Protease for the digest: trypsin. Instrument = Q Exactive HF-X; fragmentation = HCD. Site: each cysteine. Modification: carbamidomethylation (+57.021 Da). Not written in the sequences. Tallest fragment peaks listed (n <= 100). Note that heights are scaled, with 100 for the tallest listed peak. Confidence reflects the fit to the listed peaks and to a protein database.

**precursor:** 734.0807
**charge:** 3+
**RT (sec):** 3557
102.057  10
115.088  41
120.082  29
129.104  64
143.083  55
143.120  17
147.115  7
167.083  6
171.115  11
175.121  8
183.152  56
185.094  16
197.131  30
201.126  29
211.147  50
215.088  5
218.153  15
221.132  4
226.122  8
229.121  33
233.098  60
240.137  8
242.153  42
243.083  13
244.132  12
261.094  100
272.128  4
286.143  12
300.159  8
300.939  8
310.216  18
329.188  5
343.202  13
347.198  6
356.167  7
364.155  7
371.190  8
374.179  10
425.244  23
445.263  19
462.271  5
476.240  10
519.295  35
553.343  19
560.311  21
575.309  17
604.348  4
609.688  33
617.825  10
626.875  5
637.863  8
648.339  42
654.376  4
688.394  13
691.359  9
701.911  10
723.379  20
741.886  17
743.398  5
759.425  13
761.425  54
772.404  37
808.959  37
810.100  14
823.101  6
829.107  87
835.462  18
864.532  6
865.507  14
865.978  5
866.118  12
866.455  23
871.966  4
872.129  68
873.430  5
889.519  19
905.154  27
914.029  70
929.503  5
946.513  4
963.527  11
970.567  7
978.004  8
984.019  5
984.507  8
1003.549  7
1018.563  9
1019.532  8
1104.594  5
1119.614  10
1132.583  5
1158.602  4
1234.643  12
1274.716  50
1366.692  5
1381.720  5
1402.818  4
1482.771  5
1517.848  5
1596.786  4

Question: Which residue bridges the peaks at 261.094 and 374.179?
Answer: Between the peaks lies a gap of 113.085, matching leucine or isoleucine (L/I), for which the residue mass is 113.084.

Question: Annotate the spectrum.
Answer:
- 147.115: y1
- 218.153: y2
- 347.198: y3
- 476.240: y4
- 575.309: y5
- 688.394: y6
- 835.462: y7
- 963.527: y8
- 1274.716: y11
- 637.863: y11++
- 1402.818: y12
- 701.911: y12++
- 1517.848: y13
- 759.425: y13++
- 808.959: y14++
- 865.507: y15++
- 914.029: y16++
- 609.688: y16+++
- 970.567: y17++
- 261.094: b2
- 374.179: b3
- 129.104: y1-H2O
- 201.126: y2-NH3
- 329.188: y3-H2O
- 946.513: y8-NH3
- 243.083: b2-H2O
- 356.167: b3-H2O
- 1018.563: b18-H2O++
- 102.057: a1
- 233.098: a2
- 310.216: internal PIV
- 343.202: internal VDK
- 425.244: internal PIVD
- 553.343: internal PIVDK
- 120.082: Imm-F

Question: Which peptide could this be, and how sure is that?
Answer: EMLPIVDKPTIQFIVEEAK 0.99